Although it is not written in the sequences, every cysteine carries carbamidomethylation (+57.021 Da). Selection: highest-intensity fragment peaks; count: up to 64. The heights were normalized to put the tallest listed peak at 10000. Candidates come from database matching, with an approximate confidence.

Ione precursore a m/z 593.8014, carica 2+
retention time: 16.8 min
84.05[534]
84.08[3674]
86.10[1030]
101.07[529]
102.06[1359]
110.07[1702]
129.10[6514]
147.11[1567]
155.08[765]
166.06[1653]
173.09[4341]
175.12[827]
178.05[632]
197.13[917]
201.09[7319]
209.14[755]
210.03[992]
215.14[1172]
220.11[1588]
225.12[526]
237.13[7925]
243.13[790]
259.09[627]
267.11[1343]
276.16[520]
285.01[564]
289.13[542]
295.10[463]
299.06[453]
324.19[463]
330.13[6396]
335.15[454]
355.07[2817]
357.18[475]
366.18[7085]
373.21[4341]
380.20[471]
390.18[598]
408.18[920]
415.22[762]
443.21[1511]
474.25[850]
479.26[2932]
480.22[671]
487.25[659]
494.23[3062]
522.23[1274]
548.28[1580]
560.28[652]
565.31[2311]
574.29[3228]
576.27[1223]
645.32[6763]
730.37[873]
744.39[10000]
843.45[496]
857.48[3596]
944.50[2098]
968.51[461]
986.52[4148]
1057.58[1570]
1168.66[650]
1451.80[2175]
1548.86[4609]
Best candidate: AEEIVASNPEK, probability 99%
Modifications: none
Precursor mass error: +0.4 ppm
Residues the ladder does not order: A1-E2
Peaks accounted for:
- y7, 744.39
- b2, 201.09
- y6, 645.32
- y1-H2O, 129.10
- b3, 330.13
- a2, 173.09
- y3, 373.21
- y9, 986.52
- immonium K-NH3, 84.08
- y8, 857.48
- y5, 574.29
- y1, 147.11
- b4, 443.21
- immonium E, 102.06
- int(EI-CO), 215.14
- immonium L/I, 86.10
- int(EI), 243.13
- a4, 415.22
- y4, 487.25
- int(EE), 259.09
- immonium E-H2O, 84.05
- int(EI-H2O), 225.12
- y2, 276.16
- y9-H2O, 968.51

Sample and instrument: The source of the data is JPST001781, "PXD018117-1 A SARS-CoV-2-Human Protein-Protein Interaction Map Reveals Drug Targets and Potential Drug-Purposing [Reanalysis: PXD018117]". Proteins were digested with trypsin. Mass spectrometer used: Q Exactive Plus.